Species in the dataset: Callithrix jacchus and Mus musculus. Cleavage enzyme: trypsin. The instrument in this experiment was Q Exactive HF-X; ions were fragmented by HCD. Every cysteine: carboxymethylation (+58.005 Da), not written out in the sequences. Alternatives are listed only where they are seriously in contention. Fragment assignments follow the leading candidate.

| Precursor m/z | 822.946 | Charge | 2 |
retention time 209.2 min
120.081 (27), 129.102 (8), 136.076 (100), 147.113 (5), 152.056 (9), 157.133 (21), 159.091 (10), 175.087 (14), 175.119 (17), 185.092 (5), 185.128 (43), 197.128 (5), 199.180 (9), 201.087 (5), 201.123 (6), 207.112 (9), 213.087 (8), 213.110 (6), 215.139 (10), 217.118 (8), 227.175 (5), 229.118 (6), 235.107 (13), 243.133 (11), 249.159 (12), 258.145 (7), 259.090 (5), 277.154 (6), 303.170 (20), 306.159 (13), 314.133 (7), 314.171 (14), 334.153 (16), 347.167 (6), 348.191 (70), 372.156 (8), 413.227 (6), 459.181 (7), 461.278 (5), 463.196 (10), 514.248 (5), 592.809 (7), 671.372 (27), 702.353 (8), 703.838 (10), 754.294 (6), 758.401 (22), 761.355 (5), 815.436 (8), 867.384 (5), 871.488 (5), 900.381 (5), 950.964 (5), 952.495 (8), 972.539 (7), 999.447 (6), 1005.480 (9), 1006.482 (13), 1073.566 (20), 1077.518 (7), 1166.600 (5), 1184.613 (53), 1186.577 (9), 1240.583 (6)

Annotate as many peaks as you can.
- y1, 147.113
- y6, 671.372
- y7, 758.401
- y8, 871.488
- y9, 972.539
- y11, 1184.613
- y11(2+), 592.809
- b2, 185.128
- b3, 348.191
- b4, 461.278
- y1-H2O, 129.102
- y11-H2O, 1166.600
- a2, 157.133
- internal SP, 185.092
- internal TL-H2O, 197.128
- internal LS, 201.123
- internal PD, 213.087
- internal TL, 215.139
- internal LY-CO, 249.159
- internal LY, 277.154
- internal PDT, 314.133
- internal PDTLS, 514.248
- immonium Y, 136.076

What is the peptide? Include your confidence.
ALYLPDTLSPADQLK (0.99)

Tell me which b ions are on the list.
b2, b3 and b4.

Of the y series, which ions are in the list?
y1, y6, y7, y8, y9 and y11.

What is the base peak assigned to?
It is immonium Y at m/z 136.076: the immonium ion of tyrosine.